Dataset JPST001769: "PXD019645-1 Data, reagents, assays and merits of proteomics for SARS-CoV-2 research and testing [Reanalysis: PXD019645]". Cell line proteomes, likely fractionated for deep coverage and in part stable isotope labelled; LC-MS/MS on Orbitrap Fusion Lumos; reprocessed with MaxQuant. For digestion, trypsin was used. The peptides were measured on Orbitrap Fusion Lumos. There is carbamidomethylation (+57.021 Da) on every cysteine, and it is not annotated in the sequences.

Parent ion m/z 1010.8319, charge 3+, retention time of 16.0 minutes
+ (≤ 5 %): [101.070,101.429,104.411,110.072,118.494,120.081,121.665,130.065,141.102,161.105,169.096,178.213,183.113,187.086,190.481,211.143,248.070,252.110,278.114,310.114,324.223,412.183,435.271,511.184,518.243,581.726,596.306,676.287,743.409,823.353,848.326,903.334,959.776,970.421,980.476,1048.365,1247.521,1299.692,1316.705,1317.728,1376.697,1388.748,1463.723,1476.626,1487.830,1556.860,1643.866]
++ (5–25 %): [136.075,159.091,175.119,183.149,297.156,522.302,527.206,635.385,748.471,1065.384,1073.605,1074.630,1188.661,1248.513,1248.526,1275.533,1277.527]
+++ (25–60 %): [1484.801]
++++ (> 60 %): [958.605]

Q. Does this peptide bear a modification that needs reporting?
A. No modification to report.

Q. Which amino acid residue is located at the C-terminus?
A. Arginine (R)

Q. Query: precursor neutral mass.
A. (m/z − 1.00728) × 3 = 3029.474 Da.

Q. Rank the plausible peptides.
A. YNFGGHGDCGPIISAPAQDDPILLSFIR (prob. 0.99)

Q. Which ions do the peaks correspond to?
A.
175.119: y1
435.271: y3
522.302: y4
635.385: y5
748.471: y6
958.605: y8
1188.661: y10
1316.705: y11
1484.801: y13
278.114: b2
676.287: b6
848.326: b8
1065.384: b10
581.726: b11^2
1275.533: b12
1299.692: y11-NH3
1048.365: b10-NH3
970.421: b19-H2O^2
1247.521: a12
141.102: internal AP-CO
169.096: internal AP
183.149: internal PI-CO
211.143: internal PI
252.110: internal GGH
297.156: internal PAQ
310.114: internal HGD
412.183: internal PAQD
527.206: internal PAQDD
101.070: imm. Q
110.072: imm. H
120.081: imm. F
136.075: imm. Y

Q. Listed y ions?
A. y1, y3, y4, y5, y6, y8, y10, y11 and y13.

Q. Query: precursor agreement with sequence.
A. +1.1 ppm, based on a calculated m/z of 1010.8308.